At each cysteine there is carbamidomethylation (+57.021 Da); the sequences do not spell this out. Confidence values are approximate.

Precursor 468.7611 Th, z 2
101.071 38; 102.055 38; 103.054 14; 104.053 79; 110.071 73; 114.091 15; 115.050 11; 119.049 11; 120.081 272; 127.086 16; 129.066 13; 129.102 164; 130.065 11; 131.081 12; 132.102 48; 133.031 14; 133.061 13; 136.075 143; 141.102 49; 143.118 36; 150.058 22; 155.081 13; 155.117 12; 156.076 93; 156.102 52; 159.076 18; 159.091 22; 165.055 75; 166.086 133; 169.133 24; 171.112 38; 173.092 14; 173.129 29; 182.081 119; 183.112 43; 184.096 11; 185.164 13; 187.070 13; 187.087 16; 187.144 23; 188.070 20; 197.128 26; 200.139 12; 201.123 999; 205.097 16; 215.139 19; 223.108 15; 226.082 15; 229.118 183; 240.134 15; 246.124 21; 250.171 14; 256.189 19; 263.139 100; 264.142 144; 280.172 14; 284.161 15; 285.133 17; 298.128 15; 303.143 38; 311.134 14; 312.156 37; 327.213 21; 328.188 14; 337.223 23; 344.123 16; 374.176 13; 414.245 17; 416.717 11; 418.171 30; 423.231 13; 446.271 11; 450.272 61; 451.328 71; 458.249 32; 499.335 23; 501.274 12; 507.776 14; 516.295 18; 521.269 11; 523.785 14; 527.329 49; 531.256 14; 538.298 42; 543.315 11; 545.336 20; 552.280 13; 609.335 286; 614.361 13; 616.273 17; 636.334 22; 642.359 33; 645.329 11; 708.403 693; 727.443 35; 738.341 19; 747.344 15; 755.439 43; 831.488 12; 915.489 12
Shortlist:
1. DIVARSLY [98%]
Mods: none; Error: +0.0 ppm; Bonds covered: 5 of 7; From protein: Heat shock protein 75 kDa, mitochondrial (TRAP1, Q12931); Protein positions: 99-106; Species: Homo sapiens
Peak labels:
136.08  Imm-Y
143.12  internal VA-CO
171.11  internal VA
182.08  y1
201.12  a2
229.12  b2
327.21  internal VAR
328.19  b3
414.25  internal VARS
521.27  y4-NH3
538.30  y4
609.34  y5
614.36  a6
642.36  b6
708.40  y6
727.44  a7
755.44  b7

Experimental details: Taxonomy: Homo sapiens. Sample details: material: prefrontal cortex, sarkosyl-insoluble filament extract; clinical group: FTLD-TDP type C; extract: sarkosyl-insoluble, chymotrypsin digest; fraction: 2. The digesting enzyme was chymotrypsin. The spectra come from Q Exactive Plus, and fragmentation was by HCD.